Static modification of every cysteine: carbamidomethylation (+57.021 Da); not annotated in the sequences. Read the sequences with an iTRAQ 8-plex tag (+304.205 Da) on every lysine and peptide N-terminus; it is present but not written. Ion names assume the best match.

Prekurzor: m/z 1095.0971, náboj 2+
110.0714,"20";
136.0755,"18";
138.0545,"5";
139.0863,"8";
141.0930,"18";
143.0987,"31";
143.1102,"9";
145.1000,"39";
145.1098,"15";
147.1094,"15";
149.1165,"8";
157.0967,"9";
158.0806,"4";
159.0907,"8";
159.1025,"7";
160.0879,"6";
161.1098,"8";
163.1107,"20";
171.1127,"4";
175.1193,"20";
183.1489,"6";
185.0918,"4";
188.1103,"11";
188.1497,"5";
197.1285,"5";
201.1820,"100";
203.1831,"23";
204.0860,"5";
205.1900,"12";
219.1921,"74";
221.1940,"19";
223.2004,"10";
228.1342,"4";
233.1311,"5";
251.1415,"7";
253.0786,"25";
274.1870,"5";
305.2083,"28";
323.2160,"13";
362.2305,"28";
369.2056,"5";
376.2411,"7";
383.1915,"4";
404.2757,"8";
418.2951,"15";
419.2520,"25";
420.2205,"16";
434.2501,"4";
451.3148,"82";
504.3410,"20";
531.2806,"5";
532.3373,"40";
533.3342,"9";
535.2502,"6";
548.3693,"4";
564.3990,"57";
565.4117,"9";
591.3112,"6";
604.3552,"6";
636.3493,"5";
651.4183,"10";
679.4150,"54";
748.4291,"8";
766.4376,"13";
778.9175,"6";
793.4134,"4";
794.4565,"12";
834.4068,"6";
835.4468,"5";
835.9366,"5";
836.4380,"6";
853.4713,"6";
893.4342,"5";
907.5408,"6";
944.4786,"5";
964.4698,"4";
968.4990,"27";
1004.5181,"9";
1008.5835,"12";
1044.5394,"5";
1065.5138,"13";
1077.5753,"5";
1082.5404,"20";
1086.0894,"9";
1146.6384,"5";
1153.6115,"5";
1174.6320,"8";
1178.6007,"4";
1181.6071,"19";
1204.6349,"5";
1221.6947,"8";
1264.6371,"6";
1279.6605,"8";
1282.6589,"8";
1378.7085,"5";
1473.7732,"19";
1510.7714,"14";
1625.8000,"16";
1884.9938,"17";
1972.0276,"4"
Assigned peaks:
451.31 y1 +K
564.40 y2 +I
794.46 y4 +DD
907.54 y5 +L
1008.58 y6 +T
1221.69 y8 +NV
362.23 b1 +G
419.25 b2 +G
532.34 b3 +L
679.42 b4 +F
766.44 b5 +S
853.47 b6 +S
968.50 b7 +D
1082.54 b8 +N
1181.61 b9 +V
1282.66 b10 +T
1510.77 b12 +LD
1625.80 b13 +D
748.43 b5-H2O
835.45 b6-H2O
1065.51 b8-NH3
1264.64 b10-H2O
1378.71 b11-NH3
504.34 a3
1153.61 a9
1086.09 prec-H2O 2+
Peptide candidates: {"GGLFSSDNVTLDDIK": "confident, 99%"}
Modified residues: only the fixed ones; Calculated monoisotopic mass: 2188.1837 Da; Precursor error: -1.8 ppm; From protein: protein-serine/threonine phosphatase (C7M84_019507, A0A3R7LTQ4); Residues: 163-177; Neutral mass: 2188.180 Da; Order not fixed by the main ion series: none

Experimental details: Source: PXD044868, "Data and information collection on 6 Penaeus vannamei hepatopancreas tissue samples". The origin of the sample is Penaeus vannamei. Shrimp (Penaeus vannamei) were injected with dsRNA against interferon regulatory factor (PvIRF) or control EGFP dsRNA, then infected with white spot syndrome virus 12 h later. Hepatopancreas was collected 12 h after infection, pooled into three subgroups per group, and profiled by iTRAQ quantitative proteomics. The proteins were cleaved with trypsin. The instrument in this experiment was Q Exactive HF.